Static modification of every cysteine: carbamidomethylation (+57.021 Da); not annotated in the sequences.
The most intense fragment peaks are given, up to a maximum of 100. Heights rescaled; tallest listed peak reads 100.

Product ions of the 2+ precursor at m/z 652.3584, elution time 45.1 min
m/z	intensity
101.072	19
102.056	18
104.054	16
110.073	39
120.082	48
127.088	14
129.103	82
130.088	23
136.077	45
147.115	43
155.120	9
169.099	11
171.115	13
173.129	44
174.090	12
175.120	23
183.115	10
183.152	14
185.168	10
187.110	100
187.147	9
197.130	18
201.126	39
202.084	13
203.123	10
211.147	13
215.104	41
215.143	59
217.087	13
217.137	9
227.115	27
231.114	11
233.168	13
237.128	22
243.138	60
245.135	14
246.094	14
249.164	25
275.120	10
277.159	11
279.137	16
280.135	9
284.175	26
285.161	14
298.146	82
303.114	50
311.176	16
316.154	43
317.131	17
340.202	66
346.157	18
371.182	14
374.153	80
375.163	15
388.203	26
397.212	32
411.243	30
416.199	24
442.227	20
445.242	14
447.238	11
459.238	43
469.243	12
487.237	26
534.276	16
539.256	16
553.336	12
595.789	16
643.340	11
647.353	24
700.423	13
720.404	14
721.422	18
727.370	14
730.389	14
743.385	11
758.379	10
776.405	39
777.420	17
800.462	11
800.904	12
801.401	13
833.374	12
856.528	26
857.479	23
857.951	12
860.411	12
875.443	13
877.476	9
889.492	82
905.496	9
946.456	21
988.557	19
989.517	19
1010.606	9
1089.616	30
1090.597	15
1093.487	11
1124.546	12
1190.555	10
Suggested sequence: DVTVLELSYHK
Assignment confidence: 99%
Also possible: none
Mods: none | Precursor mass error: +15.5 ppm | Explained intensity: 36% | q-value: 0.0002 | Protein's organism: Homo sapiens | Termini: one end was not made by the enzyme
What each peak is: y1 (147.115); y2 (284.175); y3 (447.238); y4 (534.276); y5 (647.353); y6 (776.405); y7 (889.492); y7²⁺ (445.242); y8 (988.557); y9 (1089.616); b2 (215.104); b3 (316.154); b8 (857.479); y1-H2O (129.103); y1-NH3 (130.088); y6-H2O (758.379); b3-H2O (298.146); b4-H2O (397.212); a2 (187.110); precursor-H2O²⁺ (643.340); Imm-E (102.056); Imm-H (110.073); Imm-Y (136.077)

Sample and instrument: In terms of species, the sample is from Homo sapiens. Urea lysis, FASP trypsin digestion; nanoLC (EASY nLC 1200, 30 cm C18, 150 min gradient) on Q Exactive HF-X, data-dependent acquisition, HCD top 60. The sample: strain: HK-2; material: cells. Digestion protease: trypsin. The method of fragmentation was HCD.